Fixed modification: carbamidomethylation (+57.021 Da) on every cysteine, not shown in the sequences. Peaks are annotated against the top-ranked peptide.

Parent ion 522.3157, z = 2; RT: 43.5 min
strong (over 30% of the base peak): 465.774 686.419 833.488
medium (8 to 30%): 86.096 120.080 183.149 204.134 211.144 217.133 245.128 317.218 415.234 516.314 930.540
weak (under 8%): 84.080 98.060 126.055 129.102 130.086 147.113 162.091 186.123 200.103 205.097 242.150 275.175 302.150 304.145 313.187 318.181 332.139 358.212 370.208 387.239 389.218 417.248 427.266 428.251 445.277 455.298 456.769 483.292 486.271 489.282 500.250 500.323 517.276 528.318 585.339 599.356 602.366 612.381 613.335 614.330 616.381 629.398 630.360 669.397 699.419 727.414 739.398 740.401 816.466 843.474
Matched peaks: 147.11 is y1 +K, 204.13 is y2 +G, 317.22 is y3 +I, 445.28 is y4 +Q, 516.31 is y5 +A, 629.40 is y6 +I, 686.42 is y7 +G, 833.49 is y8 +F, 417.25 is y8++, 930.54 is y9 +P, 465.77 is y9++, 211.14 is b2 +LP, 358.21 is b3 +F, 415.23 is b4 +G, 528.32 is b5 +I, 599.36 is b6 +A, 727.41 is b7 +Q, 129.10 is y1-H2O, 130.09 is y1-NH3, 186.12 is y2-H2O, 427.27 is y4-H2O, 428.25 is y4-NH3, 669.40 is y7-NH3, 816.47 is y8-NH3, 183.15 is a2, 387.24 is a4, 500.32 is a5, 699.42 is a7, 200.10 is internal AQ, 205.10 is internal FG, 217.13 is internal PF-CO, 242.15 is internal QI, 245.13 is internal PF, 302.15 is internal PFG, 313.19 is internal IAQ, 318.18 is internal FGI, 370.21 is internal GIAQ, 389.22 is internal FGIA, 486.27 is internal PFGIA, 614.33 is internal PFGIAQ, 84.08 is imm K-NH3, 86.10 is imm L/I, 120.08 is imm F
ID: LPFGIAQIGK
Match probability: 99%
Elemental formula: C50H82N12O12
Theoretical neutral mass: 1042.6175 Da
Bonds covered: 9 of 9
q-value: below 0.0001
Protein: Glycine--tRNA ligase (glyQS, A0A2G8IB27)
Position in protein: 237-246
Order taken from the database: none

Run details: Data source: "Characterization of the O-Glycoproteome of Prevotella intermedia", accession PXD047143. Sample source (organism): Prevotella intermedia ATCC 25611 = DSM 20706. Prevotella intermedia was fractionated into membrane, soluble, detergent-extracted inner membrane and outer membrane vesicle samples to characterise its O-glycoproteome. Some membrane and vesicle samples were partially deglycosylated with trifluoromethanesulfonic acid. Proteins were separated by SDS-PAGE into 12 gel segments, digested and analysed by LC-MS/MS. Sample conditions: strain: ATCC 25611. Proteolysis: trypsin. MS used: Orbitrap Fusion Lumos.